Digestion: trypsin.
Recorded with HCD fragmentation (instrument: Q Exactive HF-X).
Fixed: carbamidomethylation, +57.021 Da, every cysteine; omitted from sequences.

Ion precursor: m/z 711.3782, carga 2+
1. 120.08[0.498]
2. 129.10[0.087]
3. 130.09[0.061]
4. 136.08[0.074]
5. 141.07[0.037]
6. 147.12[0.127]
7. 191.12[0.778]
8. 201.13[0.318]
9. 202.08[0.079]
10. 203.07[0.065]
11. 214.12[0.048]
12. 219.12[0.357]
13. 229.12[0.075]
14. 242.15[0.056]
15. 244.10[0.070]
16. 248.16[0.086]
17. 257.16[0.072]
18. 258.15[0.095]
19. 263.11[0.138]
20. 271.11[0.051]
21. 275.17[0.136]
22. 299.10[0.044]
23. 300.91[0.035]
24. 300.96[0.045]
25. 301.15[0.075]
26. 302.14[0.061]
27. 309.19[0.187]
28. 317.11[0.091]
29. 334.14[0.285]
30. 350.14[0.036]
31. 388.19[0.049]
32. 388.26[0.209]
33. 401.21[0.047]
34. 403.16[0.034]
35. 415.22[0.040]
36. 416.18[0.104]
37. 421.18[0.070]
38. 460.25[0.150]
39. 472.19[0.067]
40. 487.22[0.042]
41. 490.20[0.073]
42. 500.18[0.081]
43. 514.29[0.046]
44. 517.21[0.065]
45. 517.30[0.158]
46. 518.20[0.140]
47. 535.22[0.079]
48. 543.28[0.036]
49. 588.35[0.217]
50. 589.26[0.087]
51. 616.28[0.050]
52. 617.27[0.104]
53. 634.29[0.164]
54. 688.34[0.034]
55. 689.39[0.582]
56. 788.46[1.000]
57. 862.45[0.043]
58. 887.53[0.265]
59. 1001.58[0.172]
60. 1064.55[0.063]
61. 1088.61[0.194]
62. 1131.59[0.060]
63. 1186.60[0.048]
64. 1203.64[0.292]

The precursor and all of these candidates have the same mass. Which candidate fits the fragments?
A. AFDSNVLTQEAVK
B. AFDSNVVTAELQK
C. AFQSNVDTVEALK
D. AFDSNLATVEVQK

The answer is B. Ion matches (b and y): 11 for A, 16 for B, 3 for C and 10 for D.

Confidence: very high, 99%
Matched peaks:
147.12  y1
275.17  y2
388.26  y3
517.30  y4
588.35  y5
689.39  y6
788.46  y7
887.53  y8
1001.58  y9
1088.61  y10
1203.64  y11
219.12  b2
334.14  b3
421.18  b4
535.22  b5
634.29  b6
129.10  y1-H2O
130.09  y1-NH3
257.16  y2-H2O
258.15  y2-NH3
1186.60  y11-NH3
403.16  b4-H2O
517.21  b5-H2O
518.20  b5-NH3
616.28  b6-H2O
617.27  b6-NH3
191.12  a2
201.13  int(VT)
202.08  int(SN)
203.07  int(DS)
214.12  int(NV)
242.15  int(LQ)
263.11  int(FD)
299.10  int(DSN-H2O)
301.15  int(SNV)
302.14  int(TAE)
317.11  int(DSN)
350.14  int(FDS)
401.21  int(VTAE)
415.22  int(TAEL)
416.18  int(DSNV)
120.08  immonium F